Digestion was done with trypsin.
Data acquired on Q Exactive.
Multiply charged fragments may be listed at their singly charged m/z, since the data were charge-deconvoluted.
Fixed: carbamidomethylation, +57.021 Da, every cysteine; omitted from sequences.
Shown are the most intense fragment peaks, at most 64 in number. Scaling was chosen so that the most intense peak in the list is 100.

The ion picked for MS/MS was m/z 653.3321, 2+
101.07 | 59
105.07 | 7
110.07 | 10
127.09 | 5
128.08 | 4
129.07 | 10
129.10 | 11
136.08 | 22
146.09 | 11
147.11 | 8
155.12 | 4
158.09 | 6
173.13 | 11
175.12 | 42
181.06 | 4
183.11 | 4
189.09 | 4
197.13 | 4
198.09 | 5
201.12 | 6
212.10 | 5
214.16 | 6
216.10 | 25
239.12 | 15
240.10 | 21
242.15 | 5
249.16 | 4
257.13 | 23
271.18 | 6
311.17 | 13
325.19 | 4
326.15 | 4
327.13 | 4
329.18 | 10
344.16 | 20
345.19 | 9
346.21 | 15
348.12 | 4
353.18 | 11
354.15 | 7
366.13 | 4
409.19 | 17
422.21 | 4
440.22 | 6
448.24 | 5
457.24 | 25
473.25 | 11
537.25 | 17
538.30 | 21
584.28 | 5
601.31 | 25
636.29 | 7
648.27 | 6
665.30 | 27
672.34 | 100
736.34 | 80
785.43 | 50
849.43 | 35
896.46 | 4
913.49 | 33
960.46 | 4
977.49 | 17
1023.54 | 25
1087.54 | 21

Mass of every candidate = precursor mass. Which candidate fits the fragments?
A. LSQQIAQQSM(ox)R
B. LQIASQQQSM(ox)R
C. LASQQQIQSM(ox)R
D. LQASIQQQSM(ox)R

Answer: A
Number of matched b and y ions: 10 for A, 5 for B, 3 for C and 5 for D.

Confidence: near certain
Assigned peaks: immonium Q = 101.07 | y1-NH3 = 158.09 | a2 = 173.13 | y1 = 175.12 | b2-H2O = 183.11 | b2 = 201.12 | b3-H2O = 311.17 | internal SQQ-H2O = 326.15 | b3 = 329.18 | internal SQQ = 344.16 | y3-CH4SO = 345.19 | y3 = 409.19 | b4-NH3 = 440.22 | b4 = 457.24 | y4-CH4SO = 473.25 | y4 = 537.25 | y5-CH4SO = 601.31 | y5-NH3 = 648.27 | y5 = 665.30 | y6-CH4SO = 672.34 | y6 = 736.34 | y7-CH4SO = 785.43 | y7 = 849.43 | y8-CH4SO = 913.49 | y8-NH3 = 960.46 | y8 = 977.49 | y9-H2O = 1087.54